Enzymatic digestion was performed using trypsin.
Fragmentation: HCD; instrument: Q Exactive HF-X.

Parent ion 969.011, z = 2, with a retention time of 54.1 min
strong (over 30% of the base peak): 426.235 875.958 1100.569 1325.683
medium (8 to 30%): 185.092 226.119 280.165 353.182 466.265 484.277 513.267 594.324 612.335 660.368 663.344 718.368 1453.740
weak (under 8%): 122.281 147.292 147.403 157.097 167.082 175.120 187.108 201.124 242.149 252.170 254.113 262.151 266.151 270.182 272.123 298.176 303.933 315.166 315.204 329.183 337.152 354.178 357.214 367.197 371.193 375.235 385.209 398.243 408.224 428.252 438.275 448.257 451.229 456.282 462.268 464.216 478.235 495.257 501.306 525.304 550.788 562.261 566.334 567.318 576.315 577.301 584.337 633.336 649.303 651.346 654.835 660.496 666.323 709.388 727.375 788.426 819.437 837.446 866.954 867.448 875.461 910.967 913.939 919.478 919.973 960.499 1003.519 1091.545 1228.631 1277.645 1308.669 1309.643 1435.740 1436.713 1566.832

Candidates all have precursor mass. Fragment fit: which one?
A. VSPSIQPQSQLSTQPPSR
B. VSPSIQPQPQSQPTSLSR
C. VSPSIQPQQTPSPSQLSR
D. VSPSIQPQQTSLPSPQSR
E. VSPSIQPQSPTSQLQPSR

VSPSIQPQPQSQPTSLSR, listed as B. Ion types: b and y; matched: 18 for A, 25 for B, 19 for C, 18 for D and 18 for E.

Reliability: 0.99
Annotation: {"y12": 1325.683, "internal PSIQ": 426.235, "y16++": 875.958, "y10": 1100.569, "y6": 660.368, "b6": 612.335, "b5-H2O": 466.265, "y13": 1453.740, "internal PSI-H2O": 280.165, "y12++": 663.344, "b6-H2O": 594.324, "internal SP": 185.092, "b4-H2O": 353.182, "y13-H2O++": 718.368, "b5": 484.277, "internal QP": 226.119, "internal PSI": 298.176, "y16-NH3++": 867.448, "y2": 262.151, "y8": 875.461, "y10++": 550.788, "b4": 371.193, "internal PSIQPQ": 651.346, "y13-NH3": 1436.713, "internal SP-H2O": 167.082, "b8": 837.446, "a5": 456.282, "y11": 1228.631, "y1": 175.120, "y13++": 727.375, "internal IQ": 242.149, "y7": 788.426, "a6": 584.337, "internal QPQ": 354.178, "y17++ 13C": 919.973, "y3": 375.235, "y17++": 919.478, "b2": 187.108, "y4": 462.268, "internal SPSI": 385.209, "internal SIQ": 329.183, "y13-H2O": 1435.740, "b3-H2O": 266.151, "b8-H2O": 819.437, "b12": 1277.645, "internal PQPQSQ": 666.323, "internal SP-CO": 157.097, "y16-H2O++": 866.954, "internal SPS-H2O": 254.113, "y12-NH3++": 654.835, "y14": 1566.832, "b7": 709.388, "internal SPS": 272.123, "y9": 1003.519, "y17-NH3++": 910.967, "internal QPQP": 451.229, "parent-NH3++": 960.499, "internal SI": 201.124}